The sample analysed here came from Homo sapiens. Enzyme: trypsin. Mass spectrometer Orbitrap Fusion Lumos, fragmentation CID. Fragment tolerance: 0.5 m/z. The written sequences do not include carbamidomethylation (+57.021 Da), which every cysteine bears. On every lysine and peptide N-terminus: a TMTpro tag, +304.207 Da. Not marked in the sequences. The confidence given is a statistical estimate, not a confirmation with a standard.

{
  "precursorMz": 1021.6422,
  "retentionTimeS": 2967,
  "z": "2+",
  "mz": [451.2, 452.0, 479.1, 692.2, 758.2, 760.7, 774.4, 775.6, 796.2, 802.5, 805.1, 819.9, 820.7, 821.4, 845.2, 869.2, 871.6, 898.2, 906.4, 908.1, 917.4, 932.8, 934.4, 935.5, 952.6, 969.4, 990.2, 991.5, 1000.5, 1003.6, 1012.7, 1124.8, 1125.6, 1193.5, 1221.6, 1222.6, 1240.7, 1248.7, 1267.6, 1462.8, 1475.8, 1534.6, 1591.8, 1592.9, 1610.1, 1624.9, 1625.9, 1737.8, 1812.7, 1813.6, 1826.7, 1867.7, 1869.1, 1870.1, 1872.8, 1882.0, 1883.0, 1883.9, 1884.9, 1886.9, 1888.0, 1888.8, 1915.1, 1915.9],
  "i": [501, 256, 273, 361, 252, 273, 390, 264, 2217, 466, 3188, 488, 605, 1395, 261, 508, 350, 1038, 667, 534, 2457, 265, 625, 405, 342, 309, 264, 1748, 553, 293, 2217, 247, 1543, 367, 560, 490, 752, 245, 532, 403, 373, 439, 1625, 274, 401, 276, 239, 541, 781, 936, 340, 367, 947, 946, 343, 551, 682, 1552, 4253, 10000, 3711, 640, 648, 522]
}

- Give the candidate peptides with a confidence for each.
  EIVRDIKEK (prob. 98%)

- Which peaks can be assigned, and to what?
  y1 (451.2), y4 (1125.6), y5 (1240.7), y8++ (805.1), b4 (802.5), b5 (917.4), b7 (1462.8), b8 (1591.8), a4 (774.4), b8++ or y8-H2O++ (796.2), parent-H2O++ (1012.7), b8 isotope (1592.9)